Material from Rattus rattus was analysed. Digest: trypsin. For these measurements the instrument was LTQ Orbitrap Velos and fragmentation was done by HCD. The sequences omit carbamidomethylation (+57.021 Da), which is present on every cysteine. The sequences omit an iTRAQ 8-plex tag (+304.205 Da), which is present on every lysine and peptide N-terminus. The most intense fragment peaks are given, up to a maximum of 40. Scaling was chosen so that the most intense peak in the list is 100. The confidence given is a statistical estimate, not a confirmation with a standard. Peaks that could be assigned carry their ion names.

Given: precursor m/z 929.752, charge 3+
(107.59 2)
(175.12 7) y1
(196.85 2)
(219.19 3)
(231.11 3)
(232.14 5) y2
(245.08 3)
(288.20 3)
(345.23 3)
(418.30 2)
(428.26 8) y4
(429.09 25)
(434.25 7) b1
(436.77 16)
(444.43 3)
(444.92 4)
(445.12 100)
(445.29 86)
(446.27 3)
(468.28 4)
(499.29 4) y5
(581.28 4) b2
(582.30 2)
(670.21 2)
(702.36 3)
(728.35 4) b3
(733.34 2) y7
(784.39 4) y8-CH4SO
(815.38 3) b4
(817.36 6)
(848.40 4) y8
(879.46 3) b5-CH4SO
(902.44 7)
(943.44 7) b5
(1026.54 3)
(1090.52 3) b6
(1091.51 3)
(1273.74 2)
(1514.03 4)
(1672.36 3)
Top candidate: EM[+15.9949]FSQFTEFDDELDSM[+15.9949]APVGR
Estimated confidence: confident, 99%
Close rivals: none close
Modifications: oxidation on M2 and oxidation on M16
Chemical formula: C113[13C]7H179N28[15N]O43S2
Calculated mass: 2786.2358 Da
Matched intensity: 18%
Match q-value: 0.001
Order not shown by the fragments: T7-L13, S15-M16, P18-V19